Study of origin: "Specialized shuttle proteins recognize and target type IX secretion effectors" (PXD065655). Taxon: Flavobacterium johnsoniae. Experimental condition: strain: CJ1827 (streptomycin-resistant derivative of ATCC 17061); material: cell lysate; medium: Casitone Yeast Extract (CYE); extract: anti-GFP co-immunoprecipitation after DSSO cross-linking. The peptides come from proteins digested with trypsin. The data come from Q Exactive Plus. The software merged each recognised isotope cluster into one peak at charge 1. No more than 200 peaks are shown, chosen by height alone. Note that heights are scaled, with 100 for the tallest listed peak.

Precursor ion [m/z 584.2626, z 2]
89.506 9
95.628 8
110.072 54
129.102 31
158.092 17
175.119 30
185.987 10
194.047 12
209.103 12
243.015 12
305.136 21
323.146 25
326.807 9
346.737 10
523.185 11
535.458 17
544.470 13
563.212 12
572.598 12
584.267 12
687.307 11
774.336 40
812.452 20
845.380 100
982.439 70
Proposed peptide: NAHASYYADR (prob. 99%)
Modifications: none | Calculated mass: 1166.5105 Da | Explained intensity: 68% | Cleavages seen: 5 of 9 | Source protein: Probable endolytic peptidoglycan transglycosylase RlpA (rlpA, A0A1M6P305) | Location: 69-78 | Organism: Flavobacterium johnsoniae | Stretches of unproven order: N1-A2, Y6-D9
Peak labels: 110.072 Imm-H, 158.092 a2, 175.119 y1, 209.103 internal AH, 305.136 b3-H2O, 323.146 b3, 584.267 precursor^2, 687.307 y5, 774.336 y6, 845.380 y7, 982.439 y8